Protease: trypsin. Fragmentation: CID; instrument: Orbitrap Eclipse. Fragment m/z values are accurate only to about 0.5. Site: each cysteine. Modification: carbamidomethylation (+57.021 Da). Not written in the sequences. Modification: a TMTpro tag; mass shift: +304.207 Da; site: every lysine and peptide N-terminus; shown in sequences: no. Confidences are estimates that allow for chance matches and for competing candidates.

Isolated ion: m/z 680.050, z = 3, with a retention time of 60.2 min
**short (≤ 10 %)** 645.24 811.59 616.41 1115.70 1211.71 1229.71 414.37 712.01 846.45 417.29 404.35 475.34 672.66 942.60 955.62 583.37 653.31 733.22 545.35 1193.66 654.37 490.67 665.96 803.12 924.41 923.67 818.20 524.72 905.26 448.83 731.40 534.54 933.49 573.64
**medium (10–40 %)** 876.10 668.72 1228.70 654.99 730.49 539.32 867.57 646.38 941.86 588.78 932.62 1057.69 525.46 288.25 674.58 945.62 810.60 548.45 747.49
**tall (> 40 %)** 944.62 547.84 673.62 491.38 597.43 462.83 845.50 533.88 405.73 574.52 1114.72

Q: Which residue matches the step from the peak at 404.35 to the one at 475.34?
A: It works out to 70.99, which fits alanine (A) (residue mass 71.04).

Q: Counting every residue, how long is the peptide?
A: It contains 16 residues.

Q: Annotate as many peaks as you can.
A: 288.25 -> y2+ | 404.35 -> b1+ | 405.73 -> b5++ | 417.29 -> y3+ | 462.83 -> b6++ | 475.34 -> b2+ | 491.38 -> b7++ | 545.35 -> y4+ | 547.84 -> b8++ | 574.52 -> b3+ | 588.78 -> b9-H2O++ or b9-NH3++ | 597.43 -> b9++ | 616.41 -> y5+ | 654.99 -> b10++ | 673.62 -> b4+ | 674.58 -> b4+ 13C | 712.01 -> b11++ | 730.49 -> y6+ | 731.40 -> y6+ 13C | 733.22 -> y13++ | 747.49 -> b12++ | 810.60 -> b5+ | 818.20 -> y15++ | 845.50 -> y7+ | 846.45 -> y7+ 13C | 876.10 -> b14++ | 923.67 -> b15-H2O++ | 932.62 -> b15++ | 944.62 -> y8+ | 945.62 -> y8+ 13C | 1057.69 -> y9+ | 1114.72 -> y10+ | 1115.70 -> y10+ 13C | 1211.71 -> y11-NH3+ | 1228.70 -> y11+ | 1229.71 -> y11+ 13C

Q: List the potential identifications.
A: VAVVHNGIVDNAQELR
Match confidence: 99%

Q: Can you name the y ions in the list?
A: y2, y3, y4, y5, y6, y7, y8, y9, y10, y11, y13 and y15.

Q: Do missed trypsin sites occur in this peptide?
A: Missed sites: 0.

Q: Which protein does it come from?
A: Glutamine--fructose-6-phosphate aminotransferase [isomerizing] (glmS, A0A5P2AX03), residues 96 to 111.

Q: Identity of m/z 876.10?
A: m/z 876.10 is b14++: the first 14 residues (VAVVHNGIVDNAQE), charge 2+.